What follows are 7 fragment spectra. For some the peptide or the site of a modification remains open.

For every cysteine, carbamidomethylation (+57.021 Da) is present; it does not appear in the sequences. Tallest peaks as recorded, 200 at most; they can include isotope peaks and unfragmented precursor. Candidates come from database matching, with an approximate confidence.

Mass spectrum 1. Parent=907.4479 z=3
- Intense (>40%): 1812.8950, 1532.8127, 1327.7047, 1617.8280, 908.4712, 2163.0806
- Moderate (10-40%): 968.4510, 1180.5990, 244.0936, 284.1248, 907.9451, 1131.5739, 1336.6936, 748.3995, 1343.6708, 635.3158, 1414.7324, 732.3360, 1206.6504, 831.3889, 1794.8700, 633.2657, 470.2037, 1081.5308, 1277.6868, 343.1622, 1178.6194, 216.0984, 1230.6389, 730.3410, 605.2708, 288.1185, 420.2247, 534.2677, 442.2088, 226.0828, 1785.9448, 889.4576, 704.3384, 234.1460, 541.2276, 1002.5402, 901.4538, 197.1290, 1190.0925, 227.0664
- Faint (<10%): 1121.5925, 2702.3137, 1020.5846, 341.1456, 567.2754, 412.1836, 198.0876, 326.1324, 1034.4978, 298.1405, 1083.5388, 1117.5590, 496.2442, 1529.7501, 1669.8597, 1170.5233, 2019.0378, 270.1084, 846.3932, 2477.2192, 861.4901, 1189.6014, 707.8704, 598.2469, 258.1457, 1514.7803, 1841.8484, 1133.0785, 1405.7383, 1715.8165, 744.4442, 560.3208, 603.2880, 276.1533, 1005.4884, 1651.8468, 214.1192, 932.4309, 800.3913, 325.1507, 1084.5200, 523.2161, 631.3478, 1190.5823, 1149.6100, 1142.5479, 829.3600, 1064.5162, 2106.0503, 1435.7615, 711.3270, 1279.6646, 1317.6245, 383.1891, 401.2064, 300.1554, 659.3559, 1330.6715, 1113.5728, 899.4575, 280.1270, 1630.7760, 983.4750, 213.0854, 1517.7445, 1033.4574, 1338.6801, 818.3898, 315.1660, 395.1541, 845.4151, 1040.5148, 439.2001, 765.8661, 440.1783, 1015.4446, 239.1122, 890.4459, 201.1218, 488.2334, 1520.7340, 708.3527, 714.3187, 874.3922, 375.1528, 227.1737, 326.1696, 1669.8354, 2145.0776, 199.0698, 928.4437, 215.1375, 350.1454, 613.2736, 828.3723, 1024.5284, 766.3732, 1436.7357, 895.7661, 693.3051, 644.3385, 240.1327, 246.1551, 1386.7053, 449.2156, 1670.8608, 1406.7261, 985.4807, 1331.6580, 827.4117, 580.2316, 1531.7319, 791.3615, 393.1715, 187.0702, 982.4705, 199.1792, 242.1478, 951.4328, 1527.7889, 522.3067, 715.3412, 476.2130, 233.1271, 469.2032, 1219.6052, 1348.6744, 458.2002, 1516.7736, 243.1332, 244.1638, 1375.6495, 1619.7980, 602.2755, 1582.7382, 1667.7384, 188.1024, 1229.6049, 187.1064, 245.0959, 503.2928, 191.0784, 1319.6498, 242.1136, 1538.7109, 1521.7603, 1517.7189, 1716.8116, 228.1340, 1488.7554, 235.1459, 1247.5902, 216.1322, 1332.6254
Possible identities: {"QDVNTGSFTTHPVGTGPYILTNWSK": "confident, 99%"}
Elemental formula: C122H182N32O39; Calculated mass: 2719.3242 Da; Protein: Oligopeptide-binding protein AppA (appA1, A0ABY3YTY8)
Fragment annotation: y14 (1532.8127); y20 (2163.0806); y22-H2O^2 (1180.5990); b2 (244.0936); y12 (1336.6936); y6 (748.3995); y5 (635.3158); b3 (343.1622); y10 (1178.6194); a2 (216.0984); y3 (420.2247); y4 (534.2677); b2-H2O (226.0828); y2 (234.1460); b5-NH3 (541.2276); p-H2O^3 (901.4538); b2-NH3 (227.0664); y9 (1121.5925); b3-NH3 (326.1324); b20-H2O^2 (1034.4978); y15 (1669.8597); b11-H2O (1170.5233); y18 (2019.0378); y23 (2477.2192); y7 (861.4901); y22^2 (1189.6014); b6-NH3 (598.2469); internal VGT (258.1457); b18-H2O (1841.8484); y15-H2O (1651.8468); b3-H2O (325.1507); b22-NH3^2 (1142.5479); y19 (2106.0503); y13 (1435.7615); y11 (1279.6646); b10-H2O (1033.4574); a3 (315.1660); b4-H2O (439.2001); b4-NH3 (440.1783); y20-H2O (2145.0776); internal VGT-H2O (240.1327); y15+i (1670.8608); b16-H2O^2 (791.3615); b2+i (245.0959); y12-NH3 (1319.6498); y2-H2O (216.1322)

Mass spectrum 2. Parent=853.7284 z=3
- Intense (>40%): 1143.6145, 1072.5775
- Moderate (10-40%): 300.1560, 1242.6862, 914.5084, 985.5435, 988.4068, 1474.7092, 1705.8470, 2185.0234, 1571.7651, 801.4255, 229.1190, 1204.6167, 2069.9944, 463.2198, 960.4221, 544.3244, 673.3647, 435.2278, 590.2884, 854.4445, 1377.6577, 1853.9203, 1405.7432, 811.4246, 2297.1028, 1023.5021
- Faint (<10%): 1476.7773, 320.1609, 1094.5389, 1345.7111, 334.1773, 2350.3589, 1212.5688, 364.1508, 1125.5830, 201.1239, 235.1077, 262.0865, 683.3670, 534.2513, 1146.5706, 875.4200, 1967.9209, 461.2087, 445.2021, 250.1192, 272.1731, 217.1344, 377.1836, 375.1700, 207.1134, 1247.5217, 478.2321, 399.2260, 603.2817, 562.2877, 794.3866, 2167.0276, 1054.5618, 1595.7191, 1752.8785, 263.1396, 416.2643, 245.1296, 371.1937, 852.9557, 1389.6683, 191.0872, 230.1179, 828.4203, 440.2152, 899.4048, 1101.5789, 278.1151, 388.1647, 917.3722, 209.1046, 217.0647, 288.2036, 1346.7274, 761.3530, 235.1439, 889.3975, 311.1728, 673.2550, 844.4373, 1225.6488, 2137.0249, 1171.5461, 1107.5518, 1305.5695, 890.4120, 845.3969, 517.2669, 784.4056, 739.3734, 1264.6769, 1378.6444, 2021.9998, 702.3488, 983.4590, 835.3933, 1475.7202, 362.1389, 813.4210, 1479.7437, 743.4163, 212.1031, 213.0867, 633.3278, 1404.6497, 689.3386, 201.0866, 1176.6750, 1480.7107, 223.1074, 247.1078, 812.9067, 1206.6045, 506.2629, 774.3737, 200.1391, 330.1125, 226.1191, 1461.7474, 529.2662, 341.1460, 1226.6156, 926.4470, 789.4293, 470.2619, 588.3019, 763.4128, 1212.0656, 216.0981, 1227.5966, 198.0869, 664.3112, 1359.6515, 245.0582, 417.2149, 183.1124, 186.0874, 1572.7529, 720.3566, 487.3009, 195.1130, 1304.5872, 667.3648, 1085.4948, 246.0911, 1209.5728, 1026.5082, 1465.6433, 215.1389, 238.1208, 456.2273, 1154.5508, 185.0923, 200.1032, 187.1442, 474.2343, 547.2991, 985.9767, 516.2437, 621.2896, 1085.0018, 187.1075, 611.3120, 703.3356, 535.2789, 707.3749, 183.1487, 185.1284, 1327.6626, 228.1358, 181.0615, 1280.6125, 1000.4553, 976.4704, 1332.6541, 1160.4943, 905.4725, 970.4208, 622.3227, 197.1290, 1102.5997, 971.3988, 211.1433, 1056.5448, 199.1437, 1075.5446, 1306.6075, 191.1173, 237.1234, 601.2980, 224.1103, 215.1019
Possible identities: {"DGDRDNPFAPPPADAPDQPWQPR": "probable, 90%"}
Elemental formula: C112H159N33O37; Calculated mass: 2558.1575 Da; Protein: Integral membrane protein (SRIMR7_15435, A0ABY3YZU1)
Fragment annotation: b9 (988.4068); y13 (1474.7092); y14 (1571.7651); a9 (960.4221); y12 (1377.6577); y6 (811.4246); y8 (1023.5021); y9 (1094.5389); y5 (683.3670); y2 (272.1731); b8 (917.3722); b6 (673.2550); y13+i (1475.7202); y12^2 (689.3386); y7 (926.4470); y12-H2O (1359.6515); y10 (1209.5728); b14 (1465.6433); y11 (1280.6125)

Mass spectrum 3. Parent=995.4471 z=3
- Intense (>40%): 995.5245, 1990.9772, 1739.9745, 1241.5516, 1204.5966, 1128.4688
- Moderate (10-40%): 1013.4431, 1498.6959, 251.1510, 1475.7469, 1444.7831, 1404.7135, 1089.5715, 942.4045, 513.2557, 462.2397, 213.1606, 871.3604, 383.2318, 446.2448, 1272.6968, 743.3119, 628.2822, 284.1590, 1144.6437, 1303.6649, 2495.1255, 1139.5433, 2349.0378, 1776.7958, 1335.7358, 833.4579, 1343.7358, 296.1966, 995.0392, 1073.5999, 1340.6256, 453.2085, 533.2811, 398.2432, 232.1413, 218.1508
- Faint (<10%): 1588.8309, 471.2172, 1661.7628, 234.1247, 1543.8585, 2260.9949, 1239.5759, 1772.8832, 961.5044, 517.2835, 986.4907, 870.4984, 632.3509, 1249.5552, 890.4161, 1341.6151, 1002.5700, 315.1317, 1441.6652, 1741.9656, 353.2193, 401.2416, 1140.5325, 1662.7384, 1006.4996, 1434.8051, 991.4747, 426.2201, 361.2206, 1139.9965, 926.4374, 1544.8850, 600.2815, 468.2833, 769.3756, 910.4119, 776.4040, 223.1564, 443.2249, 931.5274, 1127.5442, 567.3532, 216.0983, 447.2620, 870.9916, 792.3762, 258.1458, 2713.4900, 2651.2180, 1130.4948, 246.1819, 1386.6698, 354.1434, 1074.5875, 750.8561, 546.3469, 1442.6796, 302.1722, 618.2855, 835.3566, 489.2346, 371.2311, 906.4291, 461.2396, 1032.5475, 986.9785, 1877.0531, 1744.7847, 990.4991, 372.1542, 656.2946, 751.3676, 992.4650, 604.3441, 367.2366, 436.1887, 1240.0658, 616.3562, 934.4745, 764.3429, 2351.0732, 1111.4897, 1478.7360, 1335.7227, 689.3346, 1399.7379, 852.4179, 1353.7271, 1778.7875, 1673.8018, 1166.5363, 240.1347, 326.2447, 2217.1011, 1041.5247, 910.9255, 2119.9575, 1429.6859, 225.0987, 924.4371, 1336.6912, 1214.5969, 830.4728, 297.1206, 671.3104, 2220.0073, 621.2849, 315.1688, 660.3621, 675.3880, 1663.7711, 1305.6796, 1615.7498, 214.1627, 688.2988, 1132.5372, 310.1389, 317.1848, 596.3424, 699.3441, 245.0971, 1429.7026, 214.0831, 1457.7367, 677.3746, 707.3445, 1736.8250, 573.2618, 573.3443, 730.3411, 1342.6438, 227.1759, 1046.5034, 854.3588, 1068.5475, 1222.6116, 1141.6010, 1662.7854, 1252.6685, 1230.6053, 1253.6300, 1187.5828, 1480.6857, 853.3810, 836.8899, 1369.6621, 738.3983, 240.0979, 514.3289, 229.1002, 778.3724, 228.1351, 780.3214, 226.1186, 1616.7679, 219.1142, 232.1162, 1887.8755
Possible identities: {"GSSTGVFAGTNTQDYGTVLDAAQDDSGGHR": "confident, 99%"}
Elemental formula: C122H186N38O50; Calculated mass: 2983.3180 Da; Protein: Erythronolide synthase, modules 1 and 2 (eryA3, A0ABY3YTD1)
Fragment annotation: y12 (1241.5516); y11 (1128.4688); y10 (1013.4431); y15 (1498.6959); y9 (942.4045); y5 (513.2557); y8 (871.3604); y7 (743.3119); y6 (628.2822); y23 (2349.0378); y17 (1776.7958); y13 (1340.6256); b6-H2O (471.2172); y16 (1661.7628); y22-NH3 (2260.9949); b4-H2O (315.1317); y14 (1441.6652); y4 (426.2201); internal TGV (258.1458); y22-H2O^2 (1130.4948); y14+i (1442.6796); b7-H2O (618.2855); b6 (489.2346); internal GTVL (371.2311); a6 (461.2396); y7^2 (372.1542); y8^2 (436.1887); b8-H2O (689.3346); internal TGV-H2O (240.1347); y20 (2119.9575); y12^2 (621.2849); b3-H2O (214.0831); b8 (707.3445); y15-H2O (1480.6857)

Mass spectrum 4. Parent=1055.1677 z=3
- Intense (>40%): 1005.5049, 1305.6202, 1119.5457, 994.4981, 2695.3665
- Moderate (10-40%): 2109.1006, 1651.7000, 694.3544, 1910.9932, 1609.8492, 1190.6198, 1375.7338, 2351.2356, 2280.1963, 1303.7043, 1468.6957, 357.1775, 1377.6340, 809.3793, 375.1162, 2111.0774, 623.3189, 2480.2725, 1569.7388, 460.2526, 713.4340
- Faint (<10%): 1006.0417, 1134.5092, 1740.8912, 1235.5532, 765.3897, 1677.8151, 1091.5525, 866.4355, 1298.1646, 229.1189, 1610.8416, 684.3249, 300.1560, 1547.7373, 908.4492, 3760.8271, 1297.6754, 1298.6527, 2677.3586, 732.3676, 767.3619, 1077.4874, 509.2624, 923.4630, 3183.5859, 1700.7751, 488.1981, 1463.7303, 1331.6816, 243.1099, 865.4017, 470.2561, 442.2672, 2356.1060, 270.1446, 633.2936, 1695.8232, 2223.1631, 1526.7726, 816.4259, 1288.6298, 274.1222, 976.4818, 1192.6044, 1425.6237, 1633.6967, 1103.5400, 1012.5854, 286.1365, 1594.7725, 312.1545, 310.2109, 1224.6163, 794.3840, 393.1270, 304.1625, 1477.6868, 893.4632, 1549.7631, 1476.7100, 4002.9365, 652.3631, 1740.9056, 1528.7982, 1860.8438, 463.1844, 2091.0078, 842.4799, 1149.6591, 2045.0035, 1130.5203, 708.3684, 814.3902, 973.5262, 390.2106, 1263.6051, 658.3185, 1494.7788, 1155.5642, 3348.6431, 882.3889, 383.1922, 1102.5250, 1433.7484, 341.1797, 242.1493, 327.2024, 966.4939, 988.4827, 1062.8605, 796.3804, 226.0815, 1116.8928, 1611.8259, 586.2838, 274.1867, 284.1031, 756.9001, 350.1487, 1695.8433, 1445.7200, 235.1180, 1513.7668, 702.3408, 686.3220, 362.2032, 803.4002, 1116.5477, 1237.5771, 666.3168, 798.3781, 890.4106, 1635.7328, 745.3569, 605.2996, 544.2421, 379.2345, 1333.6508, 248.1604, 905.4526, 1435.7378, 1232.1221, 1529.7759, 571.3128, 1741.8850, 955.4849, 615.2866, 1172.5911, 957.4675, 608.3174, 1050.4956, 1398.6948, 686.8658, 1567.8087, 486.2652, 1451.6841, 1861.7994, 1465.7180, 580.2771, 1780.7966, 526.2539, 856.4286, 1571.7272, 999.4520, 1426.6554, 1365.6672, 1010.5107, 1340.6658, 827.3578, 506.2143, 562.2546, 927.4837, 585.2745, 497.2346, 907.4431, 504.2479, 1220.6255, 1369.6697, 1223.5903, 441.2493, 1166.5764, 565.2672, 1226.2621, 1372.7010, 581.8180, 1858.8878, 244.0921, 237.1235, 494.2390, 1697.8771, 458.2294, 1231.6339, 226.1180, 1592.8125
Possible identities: {"TVGEVHAATGAPVLCMTYWNPVDAYGVER": "confident, 99%"}
Elemental formula: C140H211N37O43S2; Calculated mass: 3162.4903 Da; Protein: Tryptophan synthase alpha chain (trpA, A0ABY3Z9Y0)
Fragment annotation: y9 (1005.5049); y11 (1305.6202); y10 (1119.5457); b11 (994.4981); b7 (694.3544); b13 (1190.6198); b14 (1303.7043); y12 (1468.6957); y7 (809.3793); internal CMT-H2O (375.1162); b6 (623.3189); y13 (1569.7388); y4 (460.2526); b8 (765.3897); b17-H2O (1677.8151); b12 (1091.5525); b9 (866.4355); internal EV (229.1189); y8 (908.4492); b15^2 (732.3676); b10 (923.4630); y14 (1700.7751); b15 (1463.7303); b17 (1695.8232); internal LC (274.1222); b11-H2O (976.4818); b16 (1594.7725); internal PVD (312.1545); internal PVL (310.2109); internal CMT (393.1270); y2 (304.1625); b14^2 (652.3631); internal PVDA (383.1922); y10-NH3 (1102.5250); y9-NH3 (988.4827); internal YW (350.1487); b15-H2O (1445.7200); b6-H2O (605.2996); b10-H2O (905.4526); a15 (1435.7378); internal LCMT (506.2143); b18 (1858.8878); internal GAP (226.1180)

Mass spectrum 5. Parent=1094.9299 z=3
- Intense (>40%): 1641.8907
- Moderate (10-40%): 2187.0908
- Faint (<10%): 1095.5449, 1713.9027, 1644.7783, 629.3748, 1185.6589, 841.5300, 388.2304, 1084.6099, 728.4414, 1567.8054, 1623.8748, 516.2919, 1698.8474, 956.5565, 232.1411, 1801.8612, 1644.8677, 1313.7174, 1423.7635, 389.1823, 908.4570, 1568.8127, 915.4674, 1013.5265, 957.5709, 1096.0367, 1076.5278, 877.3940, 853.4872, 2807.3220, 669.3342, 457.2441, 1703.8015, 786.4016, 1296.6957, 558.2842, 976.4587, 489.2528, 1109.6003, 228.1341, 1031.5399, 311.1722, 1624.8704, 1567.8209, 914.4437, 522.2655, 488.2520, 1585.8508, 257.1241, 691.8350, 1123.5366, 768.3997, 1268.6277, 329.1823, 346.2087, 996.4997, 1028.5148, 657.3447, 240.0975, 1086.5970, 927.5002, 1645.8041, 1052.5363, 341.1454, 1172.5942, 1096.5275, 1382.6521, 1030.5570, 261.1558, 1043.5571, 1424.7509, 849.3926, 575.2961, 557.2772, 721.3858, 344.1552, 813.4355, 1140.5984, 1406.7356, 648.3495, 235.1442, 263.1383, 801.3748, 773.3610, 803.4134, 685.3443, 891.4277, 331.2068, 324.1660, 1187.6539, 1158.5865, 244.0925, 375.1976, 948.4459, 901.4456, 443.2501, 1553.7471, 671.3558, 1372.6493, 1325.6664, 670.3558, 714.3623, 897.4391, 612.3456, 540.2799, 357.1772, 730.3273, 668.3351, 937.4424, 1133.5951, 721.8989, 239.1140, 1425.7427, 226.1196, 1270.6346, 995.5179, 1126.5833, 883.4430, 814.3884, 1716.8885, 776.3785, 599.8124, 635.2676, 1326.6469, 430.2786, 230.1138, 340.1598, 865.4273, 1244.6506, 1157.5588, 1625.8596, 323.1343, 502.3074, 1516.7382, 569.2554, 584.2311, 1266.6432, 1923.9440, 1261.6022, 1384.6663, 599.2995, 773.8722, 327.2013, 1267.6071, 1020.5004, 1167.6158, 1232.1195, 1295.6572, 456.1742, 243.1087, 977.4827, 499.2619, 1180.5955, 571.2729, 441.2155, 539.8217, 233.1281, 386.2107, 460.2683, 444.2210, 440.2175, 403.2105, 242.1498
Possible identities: {"LKSPSGTLSTAEAISVVTNGLALATHFGDGVLR": "possible, 60%"}
Fragment annotation: b17 (1641.8907); y11 (1185.6589); b17-H2O (1623.8748); b9-H2O (853.4872); b17-H2O+i (1624.8704); b12 (1172.5942); b11 (1043.5571); b14-NH3^2 (670.3558); internal TH (239.1140); y8-NH3 (883.4430); y11-H2O (1167.6158); internal GLA (242.1498)

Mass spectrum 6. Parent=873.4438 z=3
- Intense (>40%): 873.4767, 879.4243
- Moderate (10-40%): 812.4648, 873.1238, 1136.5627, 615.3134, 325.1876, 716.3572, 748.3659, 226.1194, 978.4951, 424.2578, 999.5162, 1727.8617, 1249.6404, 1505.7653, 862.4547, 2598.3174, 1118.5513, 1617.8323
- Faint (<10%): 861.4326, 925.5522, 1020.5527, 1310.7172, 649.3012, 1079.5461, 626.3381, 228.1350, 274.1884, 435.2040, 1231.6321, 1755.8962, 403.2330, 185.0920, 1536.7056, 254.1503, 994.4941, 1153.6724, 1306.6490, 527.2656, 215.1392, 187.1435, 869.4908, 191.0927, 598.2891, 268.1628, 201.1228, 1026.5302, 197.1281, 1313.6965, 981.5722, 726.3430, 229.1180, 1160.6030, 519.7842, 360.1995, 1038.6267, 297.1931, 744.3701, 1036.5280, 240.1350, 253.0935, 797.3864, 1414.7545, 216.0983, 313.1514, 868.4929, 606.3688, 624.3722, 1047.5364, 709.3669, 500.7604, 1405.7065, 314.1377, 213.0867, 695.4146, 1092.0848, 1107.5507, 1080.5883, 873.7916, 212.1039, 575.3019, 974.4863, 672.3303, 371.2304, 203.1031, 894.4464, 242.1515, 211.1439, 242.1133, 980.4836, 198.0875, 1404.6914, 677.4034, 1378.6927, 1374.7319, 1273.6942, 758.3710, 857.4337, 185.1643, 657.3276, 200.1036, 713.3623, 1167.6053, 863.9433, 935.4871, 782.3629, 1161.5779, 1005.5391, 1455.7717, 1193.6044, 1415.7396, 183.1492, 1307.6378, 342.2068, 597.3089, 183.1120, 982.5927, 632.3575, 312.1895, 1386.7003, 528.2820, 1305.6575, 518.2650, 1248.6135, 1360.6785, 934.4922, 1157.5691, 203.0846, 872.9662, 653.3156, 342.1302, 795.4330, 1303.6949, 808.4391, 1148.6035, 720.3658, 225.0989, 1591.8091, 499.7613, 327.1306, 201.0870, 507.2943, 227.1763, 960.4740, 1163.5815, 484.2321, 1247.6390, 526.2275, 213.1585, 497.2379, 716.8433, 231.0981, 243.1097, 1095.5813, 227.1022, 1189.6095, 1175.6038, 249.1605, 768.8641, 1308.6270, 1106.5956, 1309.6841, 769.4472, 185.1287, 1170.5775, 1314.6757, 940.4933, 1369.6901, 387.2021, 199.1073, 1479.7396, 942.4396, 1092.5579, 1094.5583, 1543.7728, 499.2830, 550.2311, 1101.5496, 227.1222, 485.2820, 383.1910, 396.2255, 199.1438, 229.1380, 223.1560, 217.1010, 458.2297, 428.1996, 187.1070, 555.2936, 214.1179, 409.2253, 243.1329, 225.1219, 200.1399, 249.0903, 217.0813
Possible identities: {"AMPQVVSIAQNTELGTVYTPDEVR": "confident, 99%"}
Elemental formula: C113H184N30O39S; Calculated mass: 2617.3058 Da; Protein: Low specificity L-threonine aldolase (ltaE, A0ABY3ZD39)
Fragment annotation: y7 (879.4243); y10 (1136.5627); y5 (615.3134); internal PQV (325.1876); y6 (716.3572); y8 (978.4951); internal PQVV (424.2578); y11 (1249.6404); y10-H2O (1118.5513); y15^2 (861.4326); y9 (1079.5461); b6 (626.3381); y2 (274.1884); y11-H2O (1231.6321); y3 (403.2330); b5 (527.2656); y5-NH3 (598.2891); y14^2 (797.3864); internal PQVVSI (624.3722); internal TPD (314.1377); internal VSIA (371.2304); y12 (1378.6927); b7 (713.3623); y5-H2O (597.3089); y4 (518.2650); y12-H2O (1360.6785); b2 (203.0846); internal PDE (342.1302); b8-H2O (808.4391); y8-H2O (960.4740); b13 (1369.6901); y13 (1479.7396); internal NTEL (458.2297); b4 (428.1996)

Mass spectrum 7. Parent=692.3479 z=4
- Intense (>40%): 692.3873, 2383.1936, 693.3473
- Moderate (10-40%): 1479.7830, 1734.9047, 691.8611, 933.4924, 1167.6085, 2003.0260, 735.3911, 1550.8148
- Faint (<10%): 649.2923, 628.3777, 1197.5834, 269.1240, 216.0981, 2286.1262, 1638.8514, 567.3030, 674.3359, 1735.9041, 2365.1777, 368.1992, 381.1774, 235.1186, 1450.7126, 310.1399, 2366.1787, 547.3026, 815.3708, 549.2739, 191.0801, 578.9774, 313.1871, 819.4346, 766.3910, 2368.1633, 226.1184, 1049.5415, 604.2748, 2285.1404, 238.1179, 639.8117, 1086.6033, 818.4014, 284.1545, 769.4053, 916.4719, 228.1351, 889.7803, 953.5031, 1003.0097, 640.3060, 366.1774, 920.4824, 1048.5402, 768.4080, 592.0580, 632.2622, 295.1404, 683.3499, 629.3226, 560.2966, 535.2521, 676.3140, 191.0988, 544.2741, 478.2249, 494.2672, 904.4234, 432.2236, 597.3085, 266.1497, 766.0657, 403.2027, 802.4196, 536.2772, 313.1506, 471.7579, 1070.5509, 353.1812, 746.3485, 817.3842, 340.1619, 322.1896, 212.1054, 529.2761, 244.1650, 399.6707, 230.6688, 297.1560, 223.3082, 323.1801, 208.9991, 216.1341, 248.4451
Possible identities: {"NTPAPPDAPGNPSAPSKPHPTPAPHTGR": "confident, 99%"}
Elemental formula: C120H184N38O38; Calculated mass: 2765.3634 Da; Protein: Transcriptional activatory protein BadR (badR, A0ABY3Z812)
Fragment annotation: y24 (2383.1936); y14 (1479.7830); y17 (1734.9047); y9 (933.4924); y11 (1167.6085); y20 (2003.0260); y7 (735.3911); y15 (1550.8148); internal PGN (269.1240); b2 (216.0981); y23 (2286.1262); y5 (567.3030); y17+i (1735.9041); y24-H2O (2365.1777); y7^2 (368.1992); internal APPD (381.1774); internal PH (235.1186); internal PPD (310.1399); y24-H2O+i (2366.1787); internal PSKPH (547.3026); y17^3 (578.9774); internal PSK (313.1871); y16^2 (819.4346); b24^3 (766.3910); internal APG (226.1184); y5^2 (284.1545); y9-NH3 (916.4719); b4-H2O (366.1774); b3-H2O (295.1404); y13-NH3^2 (683.3499); internal PPDAPG (535.2521); internal PAP (266.1497); b3 (313.1506); y10 (1070.5509); internal PSAP (353.1812); b8-H2O (746.3485); internal APGN (340.1619); internal NP (212.1054); internal SK (216.1341)

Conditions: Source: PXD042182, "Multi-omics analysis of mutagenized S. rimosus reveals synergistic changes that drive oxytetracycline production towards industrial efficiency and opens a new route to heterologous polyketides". This sample is of Streptomyces rimosus subsp. rimosus origin. Digest: trypsin. The experiment used Q Exactive HF as its mass spectrometer. Peaks come from MaxQuant's processed lists, in which most multiply charged fragments are given as 1+.